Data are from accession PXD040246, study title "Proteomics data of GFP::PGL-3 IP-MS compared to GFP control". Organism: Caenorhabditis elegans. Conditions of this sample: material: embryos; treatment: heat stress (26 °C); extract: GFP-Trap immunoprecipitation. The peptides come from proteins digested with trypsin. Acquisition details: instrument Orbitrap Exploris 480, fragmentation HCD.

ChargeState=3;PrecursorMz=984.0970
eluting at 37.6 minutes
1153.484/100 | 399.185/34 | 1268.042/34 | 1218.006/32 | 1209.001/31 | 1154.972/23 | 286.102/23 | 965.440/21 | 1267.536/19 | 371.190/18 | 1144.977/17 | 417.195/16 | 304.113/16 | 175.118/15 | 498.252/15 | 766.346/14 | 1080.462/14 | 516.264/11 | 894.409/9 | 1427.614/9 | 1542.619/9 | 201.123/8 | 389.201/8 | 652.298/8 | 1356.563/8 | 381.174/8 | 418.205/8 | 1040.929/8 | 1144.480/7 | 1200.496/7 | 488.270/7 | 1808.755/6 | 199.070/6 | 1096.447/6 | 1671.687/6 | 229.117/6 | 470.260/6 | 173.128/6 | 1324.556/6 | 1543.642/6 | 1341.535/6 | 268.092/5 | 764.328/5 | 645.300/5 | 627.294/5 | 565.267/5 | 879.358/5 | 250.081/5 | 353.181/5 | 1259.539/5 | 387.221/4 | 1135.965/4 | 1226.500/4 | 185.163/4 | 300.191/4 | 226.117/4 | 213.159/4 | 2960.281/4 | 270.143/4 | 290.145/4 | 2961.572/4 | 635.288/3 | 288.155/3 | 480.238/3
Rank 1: ESSLVEPQNSAHEDAFEDAQNSFQDR (confidence 99%)
Theoretical neutral mass: 2949.2649 Da
Backbone bonds with an ion: 19 of 25
From protein: HoloCentric chromosome binding Protein (hcp-1, O76447)
Measured neutral mass: 2949.269 Da
Ion assignments: internal-SL-CO (173.128), y1 (175.118), internal-LV-CO (185.163), b2-H2O (199.070), internal-SL (201.123), internal-LV (213.159), internal-PQ (226.117), internal-VE (229.117), internal-SSL-H2O (270.143), b3-H2O (286.102), internal-SSL (288.155), y2 (290.145), internal-SLV (300.191), b3 (304.113), internal-SSLV (387.221), a4 (389.201), b4-H2O (399.185), b4 (417.195), y3 (418.205), a5 (488.270), b5-H2O (498.252), b5 (516.264), y4 (565.267), b6-H2O (627.294), internal-PQNSAH (635.288), b6 (645.300), y5 (652.298), y6 (766.346), y7 (894.409), y8 (965.440), y18 2+ (1040.929), y9 (1080.462), y19-NH3 2+ (1096.447), y20-H2O 2+ (1144.480), y20-NH3 2+ (1144.977), y20 2+ (1153.484), y21-H2O 2+ (1209.001), y21 2+ (1218.006), y22 2+ (1267.536), y22 2+ M+1 (1268.042), y11 (1356.563), y12 (1427.614), y13 (1542.619), y14 (1671.687), y15 (1808.755)